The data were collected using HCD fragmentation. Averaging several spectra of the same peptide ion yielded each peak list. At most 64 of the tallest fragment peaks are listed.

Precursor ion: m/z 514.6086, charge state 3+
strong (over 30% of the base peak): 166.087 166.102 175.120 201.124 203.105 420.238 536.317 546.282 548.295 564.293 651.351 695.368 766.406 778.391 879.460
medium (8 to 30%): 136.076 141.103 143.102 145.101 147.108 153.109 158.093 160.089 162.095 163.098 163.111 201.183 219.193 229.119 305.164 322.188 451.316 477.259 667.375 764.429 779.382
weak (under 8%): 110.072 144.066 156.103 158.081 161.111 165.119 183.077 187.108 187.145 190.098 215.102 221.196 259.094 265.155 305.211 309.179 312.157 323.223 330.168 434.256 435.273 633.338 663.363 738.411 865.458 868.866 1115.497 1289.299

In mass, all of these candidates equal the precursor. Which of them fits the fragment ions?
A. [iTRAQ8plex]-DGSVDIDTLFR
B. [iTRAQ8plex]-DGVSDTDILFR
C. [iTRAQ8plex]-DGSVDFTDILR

Option: A; peptide: [iTRAQ8plex]-DGSVDIDTLFR. How many b and y ions match? 12 for A, 9 for B and 9 for C.

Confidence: 99%
Fragment matches:
y1-NH3: 158.093
y1: 175.120
int. SV: 187.108
int. DI-CO: 201.124
int. VD: 215.102
int. DI: 229.119
y2-NH3: 305.164
intact tag: 305.211
int. IDT-H2O: 312.157
y2: 322.188
int. IDT: 330.168
b1: 420.238
y3: 435.273
b2: 477.259
y4: 536.317
b3-H2O: 546.282
b3: 564.293
y5-H2O: 633.338
y5: 651.351
b4: 663.363
y6: 764.429
b5: 778.391
b5 M+1: 779.382
y7: 879.460